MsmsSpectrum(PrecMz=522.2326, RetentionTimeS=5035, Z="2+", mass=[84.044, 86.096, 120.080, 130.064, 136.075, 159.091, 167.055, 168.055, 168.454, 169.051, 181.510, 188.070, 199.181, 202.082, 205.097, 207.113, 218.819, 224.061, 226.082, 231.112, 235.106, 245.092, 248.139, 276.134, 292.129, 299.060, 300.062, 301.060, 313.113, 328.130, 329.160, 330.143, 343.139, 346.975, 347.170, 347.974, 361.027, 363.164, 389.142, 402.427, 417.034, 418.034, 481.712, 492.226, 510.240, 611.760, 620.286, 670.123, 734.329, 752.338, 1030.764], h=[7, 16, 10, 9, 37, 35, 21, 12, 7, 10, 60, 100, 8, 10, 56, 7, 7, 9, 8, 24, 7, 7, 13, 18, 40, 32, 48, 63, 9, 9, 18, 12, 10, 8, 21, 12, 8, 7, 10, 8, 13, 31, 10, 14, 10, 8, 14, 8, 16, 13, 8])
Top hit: QFAYQNSW
Reliability: secure
Modified residues: none
Formula: C49H62N12O14
Mass error: -0.2 ppm
Bonds covered: 5 of 7
Protein match: Bifunctional glutamate/proline--tRNA ligase (EPRS1, P07814)
Organism: Homo sapiens
Neutral mass: 1042.451 Da
Order taken from the database: Q1-F2, Q5-N6
Labelled peaks:
  84.04 imm. Q-NH3
  120.08 imm. F
  136.08 imm. Y
  159.09 imm. W
  205.10 y1
  248.14 a2
  276.13 b2
  292.13 y2
  329.16 b3-H2O
  330.14 b3-NH3
  347.17 b3
  363.16 internal AYQ
  389.14 y3-NH3
  492.23 b4-H2O
  510.24 b4
  620.29 b5-H2O
  734.33 b6-H2O
  752.34 b6

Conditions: Species: Homo sapiens. The study asks which post-translational modifications leucyl-tRNA synthetase (LARS) acquires when cells are stimulated with amino acids, linked to its lysosomal, mTORC1-activating role. FLAG-tagged LARS expressed in HEK293T cells was affinity-purified after 24 h amino acid starvation or after 1 h amino acid restimulation, and the LARS gel band was analysed for phosphorylation. The sample: strain: HEK293T; material: cells; genotype: overexpression of FLAG-tagged LARS; extract: anti-FLAG affinity purification, in-gel digest of LARS band. Protease: trypsin. Measurements were performed with Orbitrap Eclipse as the instrument.